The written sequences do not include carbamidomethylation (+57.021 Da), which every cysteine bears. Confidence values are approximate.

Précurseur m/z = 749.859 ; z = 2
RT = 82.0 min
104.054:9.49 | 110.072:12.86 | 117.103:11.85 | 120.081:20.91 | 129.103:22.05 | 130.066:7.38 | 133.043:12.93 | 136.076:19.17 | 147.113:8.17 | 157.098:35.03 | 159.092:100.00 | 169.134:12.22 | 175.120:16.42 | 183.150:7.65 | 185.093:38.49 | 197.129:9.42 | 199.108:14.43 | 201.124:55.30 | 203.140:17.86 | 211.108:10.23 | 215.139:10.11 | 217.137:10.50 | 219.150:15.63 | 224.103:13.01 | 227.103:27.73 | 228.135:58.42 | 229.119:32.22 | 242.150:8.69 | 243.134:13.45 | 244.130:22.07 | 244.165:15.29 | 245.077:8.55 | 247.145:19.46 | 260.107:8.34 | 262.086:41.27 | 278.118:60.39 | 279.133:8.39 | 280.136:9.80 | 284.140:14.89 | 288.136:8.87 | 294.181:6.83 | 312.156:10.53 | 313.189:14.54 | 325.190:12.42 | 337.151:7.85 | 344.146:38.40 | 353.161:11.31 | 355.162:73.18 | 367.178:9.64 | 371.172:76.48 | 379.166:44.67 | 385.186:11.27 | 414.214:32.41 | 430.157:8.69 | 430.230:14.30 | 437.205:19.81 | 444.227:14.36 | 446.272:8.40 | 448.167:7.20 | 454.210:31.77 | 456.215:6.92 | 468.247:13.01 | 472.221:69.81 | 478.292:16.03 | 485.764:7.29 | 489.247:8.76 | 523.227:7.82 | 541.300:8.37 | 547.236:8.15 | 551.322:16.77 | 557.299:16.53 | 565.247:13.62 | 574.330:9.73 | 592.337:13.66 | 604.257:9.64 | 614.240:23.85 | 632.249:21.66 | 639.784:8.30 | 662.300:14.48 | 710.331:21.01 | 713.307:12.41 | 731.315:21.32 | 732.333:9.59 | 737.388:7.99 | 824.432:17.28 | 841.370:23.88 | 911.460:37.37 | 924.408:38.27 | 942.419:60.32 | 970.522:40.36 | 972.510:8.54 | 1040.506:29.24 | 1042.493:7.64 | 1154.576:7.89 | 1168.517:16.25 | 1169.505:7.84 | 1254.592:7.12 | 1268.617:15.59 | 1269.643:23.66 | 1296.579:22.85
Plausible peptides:
1. IEHCGLMTPEQIA - 0.80
2. another sequence or form - 0.20
Assignments: imm. M 104.054; imm. H 110.072; imm. C(cam) 133.043; y2 203.140; a2 215.139; b2 243.134; y3-H2O 313.189; y5 557.299; b11-H2O^2+ 639.784; b6 710.331; b7 841.370; b8-H2O 924.408; b8 942.419; b10 1168.517; b11 1296.579

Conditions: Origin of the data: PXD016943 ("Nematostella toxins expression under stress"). Sampled organism(s): Nematostella vectensis. Proteolysis was carried out with trypsin. Spectra were recorded on Q Exactive using HCD fragmentation.